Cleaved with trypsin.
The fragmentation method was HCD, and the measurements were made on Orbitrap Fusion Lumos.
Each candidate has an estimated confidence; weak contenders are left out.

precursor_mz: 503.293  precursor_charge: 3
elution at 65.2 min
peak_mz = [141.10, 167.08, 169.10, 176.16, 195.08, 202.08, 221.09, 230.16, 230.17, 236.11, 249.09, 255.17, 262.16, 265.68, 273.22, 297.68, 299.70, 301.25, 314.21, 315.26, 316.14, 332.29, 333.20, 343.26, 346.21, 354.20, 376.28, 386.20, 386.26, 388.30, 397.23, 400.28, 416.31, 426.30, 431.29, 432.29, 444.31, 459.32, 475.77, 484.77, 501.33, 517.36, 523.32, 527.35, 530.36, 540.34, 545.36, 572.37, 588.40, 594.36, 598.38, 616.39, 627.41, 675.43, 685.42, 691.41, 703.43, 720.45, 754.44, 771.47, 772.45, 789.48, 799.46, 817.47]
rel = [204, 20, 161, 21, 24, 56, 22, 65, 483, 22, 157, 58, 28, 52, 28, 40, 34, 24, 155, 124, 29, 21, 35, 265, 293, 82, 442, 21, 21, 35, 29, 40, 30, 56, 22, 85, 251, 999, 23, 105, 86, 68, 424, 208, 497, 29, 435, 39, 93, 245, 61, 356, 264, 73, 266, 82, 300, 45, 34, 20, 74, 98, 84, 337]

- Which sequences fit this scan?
  - (tmt)-LTTASNPAM(ox)K(tmt)	firm

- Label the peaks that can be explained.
  y1 376.28, y2 523.32, y2^2+ 262.16, y3 594.36, y3^2+ 297.68, y4 691.41, y4^2+ 346.21, b1 343.26, b2 444.31, b3 545.36, b4 616.39, b5 703.43, b6 817.47, y2-CH4SO 459.32, y2-CH4SO^2+ 230.16, y3-CH4SO 530.36, y3-CH4SO^2+ 265.68, y4-CH4SO 627.41, y4-CH4SO^2+ 314.21, b2-H2O 426.30, b3-H2O 527.35, b4-H2O 598.38, b5-H2O 685.42, b6-H2O 799.46, a1 315.26, a2 416.31, a3 517.36, a4 588.40, a5 675.43, a6 789.48, precursor^2+ 754.44, internal-PA-CO 141.10, internal-PA 169.10, internal-SN 202.08, internal-PAM(ox) 316.14, cleaved tag 230.17

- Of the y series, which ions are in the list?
  y1, y2, y3 and y4.